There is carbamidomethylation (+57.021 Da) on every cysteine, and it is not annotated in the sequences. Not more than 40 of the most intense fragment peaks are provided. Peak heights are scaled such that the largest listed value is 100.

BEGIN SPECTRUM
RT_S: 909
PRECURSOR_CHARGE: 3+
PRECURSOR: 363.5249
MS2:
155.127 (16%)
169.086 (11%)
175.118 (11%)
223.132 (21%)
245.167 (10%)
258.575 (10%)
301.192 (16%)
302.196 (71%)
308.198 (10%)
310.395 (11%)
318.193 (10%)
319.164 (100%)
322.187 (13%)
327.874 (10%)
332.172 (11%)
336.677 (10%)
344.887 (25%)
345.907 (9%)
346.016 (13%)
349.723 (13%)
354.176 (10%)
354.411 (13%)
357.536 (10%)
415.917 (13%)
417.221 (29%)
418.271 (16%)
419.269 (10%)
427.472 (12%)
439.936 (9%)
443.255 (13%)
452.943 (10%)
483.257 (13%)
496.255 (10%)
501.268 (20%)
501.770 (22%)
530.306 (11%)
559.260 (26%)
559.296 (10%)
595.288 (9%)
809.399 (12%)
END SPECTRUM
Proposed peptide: SGK(+8.01)YDLDFK(+8.01)
Conf.: 0.99
Molecular formula: C37[13C]12H73N7[15N]4O16; Bond coverage: 5 of 8; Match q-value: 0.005
Assignments: 155.127 y1, 302.196 y2, 417.221 y3, 530.306 y4, 501.268 y8²⁺, 559.260 b5, 336.677 b6²⁺, 501.770 y8²⁺ M+1

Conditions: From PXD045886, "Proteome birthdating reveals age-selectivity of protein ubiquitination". Derived from Homo sapiens. Sample details: treatment: vehicle (DMSO). Proteins were cut into peptides with trypsin. Instrument used: Orbitrap Fusion Lumos. Fragmentation used: HCD.